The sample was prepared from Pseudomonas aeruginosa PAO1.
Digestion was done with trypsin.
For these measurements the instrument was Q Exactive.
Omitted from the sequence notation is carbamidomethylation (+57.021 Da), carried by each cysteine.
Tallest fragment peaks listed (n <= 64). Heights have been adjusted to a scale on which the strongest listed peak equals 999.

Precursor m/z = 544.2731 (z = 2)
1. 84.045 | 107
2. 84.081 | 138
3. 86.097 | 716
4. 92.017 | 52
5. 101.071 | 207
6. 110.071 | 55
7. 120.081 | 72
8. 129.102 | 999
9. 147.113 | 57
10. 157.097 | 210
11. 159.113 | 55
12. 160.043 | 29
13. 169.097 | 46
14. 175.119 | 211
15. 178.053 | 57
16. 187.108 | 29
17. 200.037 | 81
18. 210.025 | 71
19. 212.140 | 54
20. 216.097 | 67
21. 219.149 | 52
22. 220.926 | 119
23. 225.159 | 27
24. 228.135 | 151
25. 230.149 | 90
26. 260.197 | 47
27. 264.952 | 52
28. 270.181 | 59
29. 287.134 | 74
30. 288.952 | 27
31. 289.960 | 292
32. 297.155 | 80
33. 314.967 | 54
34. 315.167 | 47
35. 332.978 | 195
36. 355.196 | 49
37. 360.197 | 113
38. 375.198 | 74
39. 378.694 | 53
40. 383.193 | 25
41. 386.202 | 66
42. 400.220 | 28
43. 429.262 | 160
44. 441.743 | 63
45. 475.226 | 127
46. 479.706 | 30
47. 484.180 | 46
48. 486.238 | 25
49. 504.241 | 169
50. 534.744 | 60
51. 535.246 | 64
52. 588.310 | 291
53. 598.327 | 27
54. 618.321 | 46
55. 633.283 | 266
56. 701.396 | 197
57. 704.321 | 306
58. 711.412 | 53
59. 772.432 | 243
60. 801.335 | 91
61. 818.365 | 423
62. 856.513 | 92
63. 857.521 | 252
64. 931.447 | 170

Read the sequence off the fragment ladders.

For precursor m/z 544.2731 and charge 2+: neutral mass 1086.532 Da.

The y-ion series, read from the C-terminus, with a start of 19.018 (water plus a proton):
y1 175.119: +156.101 = R
y3 375.198: +200.079 = a gap (could be A + E, in either order)
y4 504.241: +129.043 = E
y5 633.283: +129.042 = E
y6 704.321: +71.038 = A
y7 818.365: +114.044 = N
y8 931.447: +113.082 = L/I
MH+ minus the last y ion: 156.09 = a gap (could be R, or G + V, in either order)

b ions: N-terminus first, starting mass one proton (1.007):
b 157.097: +156.090 = a gap (could be R, or G + V, in either order)
b 270.181: +113.084 = L/I

These singly charged ions give only part of the sequence: (156.090 Da)LNAEE(200.079 Da)R. Mass does not tell L from I, so L stands for either.

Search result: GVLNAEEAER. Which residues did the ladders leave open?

156.090: GV, 156.090 by calculation
200.079: AE, 200.080 by calculation
Whole peptide: calculated 1086.531 Da, measured 1086.532.

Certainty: very strong
Fragment ions: 129.102 a2 | 86.097 immonium L/I | 818.365 y7 | 704.321 y6 | 633.283 y5 | 175.119 y1 | 157.097 b2 | 931.447 y8 | 504.241 y4 | 228.135 internal-LN | 84.045 immonium E-H2O | 801.335 y7-NH3 | 287.134 y2-NH3 | 375.198 y3 | 270.181 b3
Probable co-eluting peptide: VSQAIIDNAR (2+), giving 187.108 b2 | 315.167 b3 | 360.197 y3 | 386.202 b4 | 475.226 y4 | 588.310 y5 | 701.396 y6 | 772.432 y7